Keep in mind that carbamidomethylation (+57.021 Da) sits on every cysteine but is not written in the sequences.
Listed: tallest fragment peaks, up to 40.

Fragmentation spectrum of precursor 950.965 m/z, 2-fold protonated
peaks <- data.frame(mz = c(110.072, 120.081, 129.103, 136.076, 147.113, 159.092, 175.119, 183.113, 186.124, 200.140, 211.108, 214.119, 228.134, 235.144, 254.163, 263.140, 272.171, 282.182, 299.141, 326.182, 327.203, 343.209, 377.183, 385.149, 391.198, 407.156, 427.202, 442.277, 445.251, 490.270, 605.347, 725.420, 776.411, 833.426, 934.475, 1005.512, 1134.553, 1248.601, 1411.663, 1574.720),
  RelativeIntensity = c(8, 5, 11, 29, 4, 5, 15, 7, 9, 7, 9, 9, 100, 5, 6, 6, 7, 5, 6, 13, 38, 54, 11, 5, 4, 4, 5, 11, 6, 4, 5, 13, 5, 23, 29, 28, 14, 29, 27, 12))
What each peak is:
ion	m/z
y3 +PRA	343.209
y4 +V	442.277
y5 +Y	605.347
y7 +GN	776.411
y8 +G	833.426
y9 +T	934.475
y10 +A	1005.512
y11 +E	1134.553
y12 +N	1248.601
y13 +Y	1411.663
y14 +Y	1574.720
b2 +IN	228.134
b3 +V	327.203
b4 +Y	490.270
y3-NH3	326.182
b2-NH3	211.108
a2	200.140
int NV-CO	186.124
int NV	214.119
int VY-CO	235.144
int PR	254.163
int VY	263.140
int NVY	377.183
int YNE	407.156
Y immonium	136.076
Ranked matches:
1) INVYYNEATGGNYVPRA - 99%
Mods: none
Chemical formula: C85H125N23O27
Theoretical neutral mass: 1899.9115 Da
Bonds covered: 12 of 16
Protein match: Tubulin beta-4A chain (TUBB4A, P04350)
Taxon: Homo sapiens
Measured neutral mass: 1899.915 Da
Order not fixed by the main ion series: I1-N2, G11-N12, P15-A17

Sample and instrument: The sample material stems from Homo sapiens. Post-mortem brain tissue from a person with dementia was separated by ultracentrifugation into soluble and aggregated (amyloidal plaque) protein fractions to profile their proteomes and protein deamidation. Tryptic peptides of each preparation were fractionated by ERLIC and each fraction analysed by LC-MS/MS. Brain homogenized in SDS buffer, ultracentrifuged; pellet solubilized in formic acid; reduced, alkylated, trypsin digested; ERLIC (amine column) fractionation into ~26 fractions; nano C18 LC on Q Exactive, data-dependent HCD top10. Peptides were fragmented with HCD.